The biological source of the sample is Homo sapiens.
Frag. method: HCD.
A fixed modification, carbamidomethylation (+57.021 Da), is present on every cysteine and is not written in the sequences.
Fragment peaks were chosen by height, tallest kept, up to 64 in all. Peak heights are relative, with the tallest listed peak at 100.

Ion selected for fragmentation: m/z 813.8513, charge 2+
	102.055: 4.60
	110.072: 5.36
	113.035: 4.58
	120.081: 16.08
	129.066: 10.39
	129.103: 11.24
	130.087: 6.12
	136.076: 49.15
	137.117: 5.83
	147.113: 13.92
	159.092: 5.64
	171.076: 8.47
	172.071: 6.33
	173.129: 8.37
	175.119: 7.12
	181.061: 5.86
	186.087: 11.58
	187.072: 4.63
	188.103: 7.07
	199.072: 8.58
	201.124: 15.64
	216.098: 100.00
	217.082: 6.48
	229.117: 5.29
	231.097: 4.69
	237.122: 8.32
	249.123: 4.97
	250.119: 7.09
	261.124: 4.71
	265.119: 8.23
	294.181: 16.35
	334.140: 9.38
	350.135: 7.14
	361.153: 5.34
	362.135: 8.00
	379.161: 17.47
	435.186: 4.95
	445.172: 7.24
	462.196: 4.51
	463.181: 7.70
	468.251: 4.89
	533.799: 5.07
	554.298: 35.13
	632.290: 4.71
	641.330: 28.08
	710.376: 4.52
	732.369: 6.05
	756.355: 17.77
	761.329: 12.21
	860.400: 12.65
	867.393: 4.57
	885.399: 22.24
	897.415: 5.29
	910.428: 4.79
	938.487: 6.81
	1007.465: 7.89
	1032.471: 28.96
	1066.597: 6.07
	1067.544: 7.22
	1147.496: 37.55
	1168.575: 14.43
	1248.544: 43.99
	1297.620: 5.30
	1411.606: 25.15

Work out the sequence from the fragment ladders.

Precursor m/z 813.8513 at 2+ works out to 1625.688 Da neutral mass.

y-ion ladder, read starting at the C-terminus, from H2O plus a proton (19.018):
y1 147.113: +128.095 = K
y2 294.181: +147.068 = F
y4 554.298: +260.117 = tentatively L/I + M(+15.99), or P + Y, order unknown
y5 641.330: +87.032 = S
y6 756.355: +115.025 = D
y7 885.399: +129.044 = E
y8 1032.471: +147.072 = F
y9 1147.496: +115.025 = D
y10 1248.544: +101.048 = T
y11 1411.606: +163.062 = Y
Remainder from the last y ion to MH+: 215.09 = tentatively N + T, or Q + S, order unknown

b ions read from the N-terminal end; the starting point is a proton (1.007):
b2 216.098: +215.091 = tentatively N + T, or Q + S, order unknown
b3 379.161: +163.063 = Y

Result: <215.091>YTDFEDS<260.117>FK, incomplete where a mass is shown.

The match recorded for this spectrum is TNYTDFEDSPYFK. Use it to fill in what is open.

- TN: calculated 215.091, observed 215.091
- PY: calculated 260.116, observed 260.117
Whole peptide: calculated 1625.689 Da, measured 1625.688.

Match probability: 99%
Fragment assignments:
102.055,imm(E)
120.081,imm(F)
129.103,y1-H2O
130.087,y1-NH3
136.076,imm(Y)
147.113,y1
188.103,a2
199.072,b2-NH3
216.098,b2
217.082,internal-TD
237.122,internal-YT-CO
261.124,internal-PY
265.119,internal-YT
294.181,y2
361.153,b3-H2O
362.135,b3-NH3
379.161,b3
462.196,b4-H2O
463.181,b4-NH3
554.298,y4
641.330,y5
756.355,y6
867.393,y7-H2O
885.399,y7
1032.471,y8
1147.496,y9
1248.544,y10
1411.606,y11